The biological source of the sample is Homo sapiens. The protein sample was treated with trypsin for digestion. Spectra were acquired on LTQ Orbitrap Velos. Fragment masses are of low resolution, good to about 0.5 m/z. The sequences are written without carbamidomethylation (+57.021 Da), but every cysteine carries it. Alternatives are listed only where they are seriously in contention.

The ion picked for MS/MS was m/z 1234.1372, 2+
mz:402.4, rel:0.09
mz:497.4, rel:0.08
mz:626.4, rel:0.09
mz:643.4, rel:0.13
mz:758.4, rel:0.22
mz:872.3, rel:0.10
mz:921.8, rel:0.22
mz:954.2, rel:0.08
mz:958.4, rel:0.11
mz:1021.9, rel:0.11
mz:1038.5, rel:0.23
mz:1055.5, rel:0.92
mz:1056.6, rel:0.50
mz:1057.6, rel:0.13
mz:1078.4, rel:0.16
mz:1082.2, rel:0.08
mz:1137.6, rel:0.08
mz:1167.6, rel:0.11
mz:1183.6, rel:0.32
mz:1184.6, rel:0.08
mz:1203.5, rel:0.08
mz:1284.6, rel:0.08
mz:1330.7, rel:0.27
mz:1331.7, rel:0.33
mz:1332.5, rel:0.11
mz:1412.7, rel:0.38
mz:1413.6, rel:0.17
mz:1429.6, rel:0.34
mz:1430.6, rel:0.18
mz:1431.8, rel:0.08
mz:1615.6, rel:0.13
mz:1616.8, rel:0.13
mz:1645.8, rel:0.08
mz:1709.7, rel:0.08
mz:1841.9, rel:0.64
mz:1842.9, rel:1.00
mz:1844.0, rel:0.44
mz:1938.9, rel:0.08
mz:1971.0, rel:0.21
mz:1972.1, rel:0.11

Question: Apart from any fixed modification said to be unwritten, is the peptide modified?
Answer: Yes, the peptide carries oxidation on M11.

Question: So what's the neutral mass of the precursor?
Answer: 2466.260 Da, the result of (m/z minus 1.00728) times 2.

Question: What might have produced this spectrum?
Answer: AQILAEPEWVM[Oxidation]QPSIDIQLNR
Probability correct: 99%

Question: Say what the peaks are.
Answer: y(3)+ (402.4) | y(5)+ (643.4) | y(6)+ (758.4) | y(8)+ (958.4) | y(9)+ (1055.5) | y(10)+ (1183.6) | y(11)+ (1330.7) | y(12)+ (1429.6) | y(13)+ (1615.6) | y(15)+ (1841.9) | y(15)++ (921.8) | y(16)+ (1971.0) | y(17)++ (1021.9) | y(18)++ (1078.4) | b(5)+ (497.4) | b(6)+ (626.4) | b(9)+ (1038.5) | b(10)+ (1137.6) | b(11)+ (1284.6) | b(12)+ (1412.7) | b(15)+ (1709.7) | y(9)+ isotope (1056.6) | y(10)+ isotope (1184.6) | b(12)+ isotope (1413.6) | y(12)+ isotope (1430.6) | y(16)+ isotope (1972.1)

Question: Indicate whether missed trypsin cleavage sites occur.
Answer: No missed sites.

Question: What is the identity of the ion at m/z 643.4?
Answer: m/z 643.4 is due to y(5)+, that is, the last 5 residues (IQLNR), charge 1+.

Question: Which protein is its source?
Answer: Matrix-remodeling-associated protein 5 (MXRA5, Q9NR99), residues 423 to 443.